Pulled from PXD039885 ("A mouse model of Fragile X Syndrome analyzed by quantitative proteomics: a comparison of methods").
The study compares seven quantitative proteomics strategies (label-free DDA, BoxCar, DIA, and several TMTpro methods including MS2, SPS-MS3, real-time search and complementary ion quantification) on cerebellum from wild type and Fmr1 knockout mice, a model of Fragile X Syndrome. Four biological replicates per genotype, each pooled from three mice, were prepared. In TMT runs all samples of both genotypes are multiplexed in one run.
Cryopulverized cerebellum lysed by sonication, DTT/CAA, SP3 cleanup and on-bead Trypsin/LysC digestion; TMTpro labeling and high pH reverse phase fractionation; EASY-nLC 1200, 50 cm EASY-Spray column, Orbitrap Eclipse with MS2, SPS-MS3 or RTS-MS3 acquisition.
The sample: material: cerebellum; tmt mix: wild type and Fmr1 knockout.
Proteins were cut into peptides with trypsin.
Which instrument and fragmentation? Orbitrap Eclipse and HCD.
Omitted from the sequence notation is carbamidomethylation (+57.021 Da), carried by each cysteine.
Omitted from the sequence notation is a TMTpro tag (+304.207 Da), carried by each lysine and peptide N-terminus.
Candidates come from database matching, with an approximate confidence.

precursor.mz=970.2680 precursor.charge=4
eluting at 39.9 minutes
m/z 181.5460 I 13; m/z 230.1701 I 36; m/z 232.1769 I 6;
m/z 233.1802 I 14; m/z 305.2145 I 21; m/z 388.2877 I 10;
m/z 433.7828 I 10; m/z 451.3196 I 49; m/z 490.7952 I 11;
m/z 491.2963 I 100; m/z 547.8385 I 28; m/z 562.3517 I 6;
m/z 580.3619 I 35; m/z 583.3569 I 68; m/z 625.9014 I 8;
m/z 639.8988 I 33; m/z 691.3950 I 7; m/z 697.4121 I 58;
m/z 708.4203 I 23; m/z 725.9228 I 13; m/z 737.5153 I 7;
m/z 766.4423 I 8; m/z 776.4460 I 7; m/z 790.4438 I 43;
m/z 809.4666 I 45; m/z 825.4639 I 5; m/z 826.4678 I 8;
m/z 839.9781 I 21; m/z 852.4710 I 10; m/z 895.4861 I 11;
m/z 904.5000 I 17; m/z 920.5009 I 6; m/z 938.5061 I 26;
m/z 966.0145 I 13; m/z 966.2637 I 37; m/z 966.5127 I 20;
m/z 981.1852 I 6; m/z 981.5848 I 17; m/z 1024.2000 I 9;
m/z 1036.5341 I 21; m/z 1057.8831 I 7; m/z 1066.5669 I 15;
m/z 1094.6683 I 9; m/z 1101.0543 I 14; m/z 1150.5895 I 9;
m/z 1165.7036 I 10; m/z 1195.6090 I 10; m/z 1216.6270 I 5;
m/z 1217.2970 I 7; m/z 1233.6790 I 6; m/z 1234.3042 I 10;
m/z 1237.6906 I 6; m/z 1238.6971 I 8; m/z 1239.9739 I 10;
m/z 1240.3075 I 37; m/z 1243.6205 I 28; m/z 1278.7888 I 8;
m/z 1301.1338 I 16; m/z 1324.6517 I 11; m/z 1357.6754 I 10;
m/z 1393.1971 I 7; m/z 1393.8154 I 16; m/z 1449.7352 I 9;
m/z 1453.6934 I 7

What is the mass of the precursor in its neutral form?
3877.043 Da [(m/z − 1.00728) × 4].

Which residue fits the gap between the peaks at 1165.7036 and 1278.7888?
Gap of 113.0852 observed, consistent with residue mass 113.0841 for leucine or isoleucine (L/I).

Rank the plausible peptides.
KEDIAINGEVEGKEEEEQETQEK
ID confidence: 99%

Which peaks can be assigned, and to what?
451.32 y1
580.36 y2
708.42 y3
809.47 y4
938.51 y5
1066.57 y6
1195.61 y7
1324.65 y8
1453.69 y9
1036.53 y12^2
1101.05 y13^2
1150.59 y14^2
1243.62 y16^2
737.52 b1
433.78 b2^2
981.58 b3
491.30 b3^2
1094.67 b4
547.84 b4^2
1165.70 b5
583.36 b5^2
1278.79 b6
639.90 b6^2
562.35 y2-H2O
691.40 y3-NH3
920.50 y5-H2O
895.49 b11-NH3^2
966.01 precursor-NH3^4
305.21 cleaved tag
966.26 precursor-NH3^4 13C
966.51 precursor-NH3^4 13C2

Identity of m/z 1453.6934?
m/z 1453.6934 corresponds to y9, i.e. the last 9 residues (EEEQETQEK), charge 1+.

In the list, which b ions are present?
b1, b2, b3, b4, b5 and b6.

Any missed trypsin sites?
Count: 2. Location: after K1 and K13.

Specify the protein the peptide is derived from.
Neurofilament medium polypeptide (Nefm, P08553), residues 729 to 751.